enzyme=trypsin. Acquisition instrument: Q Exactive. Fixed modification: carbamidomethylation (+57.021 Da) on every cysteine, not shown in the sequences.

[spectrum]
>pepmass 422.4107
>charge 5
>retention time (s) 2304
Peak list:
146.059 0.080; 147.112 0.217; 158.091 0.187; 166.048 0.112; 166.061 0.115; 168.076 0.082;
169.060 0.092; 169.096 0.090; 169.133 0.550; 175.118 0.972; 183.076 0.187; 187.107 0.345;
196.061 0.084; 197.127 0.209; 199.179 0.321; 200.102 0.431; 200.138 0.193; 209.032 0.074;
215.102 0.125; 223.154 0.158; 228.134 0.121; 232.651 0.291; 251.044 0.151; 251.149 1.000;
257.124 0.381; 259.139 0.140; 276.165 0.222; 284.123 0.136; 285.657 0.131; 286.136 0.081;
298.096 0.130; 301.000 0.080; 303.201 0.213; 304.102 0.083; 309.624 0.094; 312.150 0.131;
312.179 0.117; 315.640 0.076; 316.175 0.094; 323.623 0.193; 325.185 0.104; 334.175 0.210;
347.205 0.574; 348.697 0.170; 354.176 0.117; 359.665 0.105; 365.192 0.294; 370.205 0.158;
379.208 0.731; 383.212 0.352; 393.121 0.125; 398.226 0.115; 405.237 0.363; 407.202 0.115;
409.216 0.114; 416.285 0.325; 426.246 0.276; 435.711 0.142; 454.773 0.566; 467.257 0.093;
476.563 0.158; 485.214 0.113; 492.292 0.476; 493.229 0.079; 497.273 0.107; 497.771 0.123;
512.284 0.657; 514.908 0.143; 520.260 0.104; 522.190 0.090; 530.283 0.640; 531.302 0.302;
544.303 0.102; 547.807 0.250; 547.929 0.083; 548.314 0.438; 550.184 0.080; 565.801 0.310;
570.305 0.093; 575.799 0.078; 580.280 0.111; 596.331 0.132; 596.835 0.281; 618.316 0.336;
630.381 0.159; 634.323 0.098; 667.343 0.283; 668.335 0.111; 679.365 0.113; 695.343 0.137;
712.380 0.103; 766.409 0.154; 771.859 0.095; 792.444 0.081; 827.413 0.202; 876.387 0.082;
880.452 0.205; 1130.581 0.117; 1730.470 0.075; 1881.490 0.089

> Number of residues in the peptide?
Number of residues: 18.

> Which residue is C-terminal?
Residue: arginine (R).

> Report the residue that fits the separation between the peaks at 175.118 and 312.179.
Here the gap is 137.061, a match for histidine (H) with its residue mass of 137.059.

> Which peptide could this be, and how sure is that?
AQGIPVDCHHLNVHFAHR (99%)

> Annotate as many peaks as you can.
175.118 = y1 | 530.283 = y4 | 548.314 = b6-H2O | 200.102 = b2 | 257.124 = b3 | 383.212 = y3 | 565.801 = y9++ | 365.192 = int. HLN | 667.343 = y5 | 334.175 = y5++ | 880.452 = y7 | 183.076 = b2-NH3 | 158.091 = y1-NH3 | 370.205 = b4 | 476.563 = y11+++ | 766.409 = y6 | 514.908 = y12+++ | 497.771 = y8++ 13C | 1130.581 = y9 | 312.179 = y2 | 580.280 = y14+++ | 497.273 = y8++ | 634.323 = y10++ | 771.859 = y12++ | 467.257 = b5 | 547.929 = y13+++ | 550.184 = int. DCHH | 493.229 = int. HFAH

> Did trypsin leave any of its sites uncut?
No missed sites.

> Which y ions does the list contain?
y1, y2, y3, y4, y5, y6, y7, y8, y9, y10, y11, y12, y13 and y14.